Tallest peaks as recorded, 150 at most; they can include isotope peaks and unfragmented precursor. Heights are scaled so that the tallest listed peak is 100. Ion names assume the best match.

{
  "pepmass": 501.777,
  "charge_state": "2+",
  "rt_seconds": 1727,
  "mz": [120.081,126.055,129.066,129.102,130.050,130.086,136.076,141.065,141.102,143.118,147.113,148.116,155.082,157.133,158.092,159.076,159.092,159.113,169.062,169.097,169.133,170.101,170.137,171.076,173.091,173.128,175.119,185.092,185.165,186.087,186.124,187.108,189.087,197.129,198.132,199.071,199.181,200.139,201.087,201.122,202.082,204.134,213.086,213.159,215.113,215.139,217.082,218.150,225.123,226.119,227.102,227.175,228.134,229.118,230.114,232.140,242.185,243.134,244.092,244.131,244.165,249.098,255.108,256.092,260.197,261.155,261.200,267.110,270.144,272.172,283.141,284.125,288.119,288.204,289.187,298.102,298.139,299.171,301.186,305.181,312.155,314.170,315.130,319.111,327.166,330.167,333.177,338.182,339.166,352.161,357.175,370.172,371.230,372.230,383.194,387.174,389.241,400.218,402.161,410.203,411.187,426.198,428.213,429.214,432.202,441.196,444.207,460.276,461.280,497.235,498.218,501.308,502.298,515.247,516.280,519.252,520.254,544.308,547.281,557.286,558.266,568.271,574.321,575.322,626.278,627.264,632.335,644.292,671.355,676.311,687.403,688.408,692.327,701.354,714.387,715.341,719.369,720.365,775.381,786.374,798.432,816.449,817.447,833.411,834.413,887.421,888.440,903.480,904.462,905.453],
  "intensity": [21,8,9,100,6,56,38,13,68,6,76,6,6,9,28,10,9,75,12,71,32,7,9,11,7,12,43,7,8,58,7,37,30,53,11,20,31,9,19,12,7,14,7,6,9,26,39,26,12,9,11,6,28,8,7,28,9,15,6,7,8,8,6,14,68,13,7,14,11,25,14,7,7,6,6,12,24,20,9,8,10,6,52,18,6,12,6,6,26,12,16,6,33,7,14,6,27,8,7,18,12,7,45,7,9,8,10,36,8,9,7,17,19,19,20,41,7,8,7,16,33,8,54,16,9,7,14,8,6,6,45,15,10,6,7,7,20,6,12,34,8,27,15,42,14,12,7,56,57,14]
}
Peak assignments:
m/z 129.102: y1-H2O
m/z 147.113: y1
m/z 159.113: a2
m/z 169.097: b2-H2O
m/z 260.197: y2
m/z 130.086: y1-NH3
m/z 903.480: y8
m/z 574.321: y5
m/z 315.130: internal-NAE
m/z 428.213: internal-EINA
m/z 687.403: y6
m/z 187.108: b2
m/z 460.276: y4
m/z 371.230: y3-H2O
m/z 816.449: y7
m/z 389.241: y3
m/z 339.166: internal-EIN-H2O
m/z 298.139: b3-H2O
m/z 299.171: internal-INA
m/z 357.175: internal-EIN
m/z 575.322: y5 isotope
m/z 817.447: y7 isotope
m/z 688.408: y6 isotope
m/z 330.167: internal-SEI
m/z 312.155: internal-SEI-H2O
m/z 444.207: internal-SEIN
m/z 242.185: y2-H2O
m/z 400.218: y7-NH3^2
m/z 798.432: y7-H2O
m/z 461.280: y4 isotope
m/z 429.214: internal-EINA isotope
m/z 372.230: y3-H2O isotope
m/z 170.101: b2-H2O isotope
m/z 261.200: y2 isotope
m/z 148.116: y1 isotope
m/z 314.170: internal-AEL
Peptide matches:
- VSEINAELK	secure, 99%
PTMs: none; Chemical formula: C43H75N11O16; Theoretical neutral mass: 1001.5393 Da; Intensity explained: 39%; Bond coverage: 8 of 8; Protein's organism: Proteus mirabilis

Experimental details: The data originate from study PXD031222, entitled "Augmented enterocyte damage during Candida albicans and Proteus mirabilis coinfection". The study's record names Candida albicans and Proteus mirabilis HI4320. The sample: strain: HI4320; medium: KBM cell culture medium; treatment: none (unconditioned medium); time: 5 h. Protease: trypsin. Acquired on Q Exactive HF.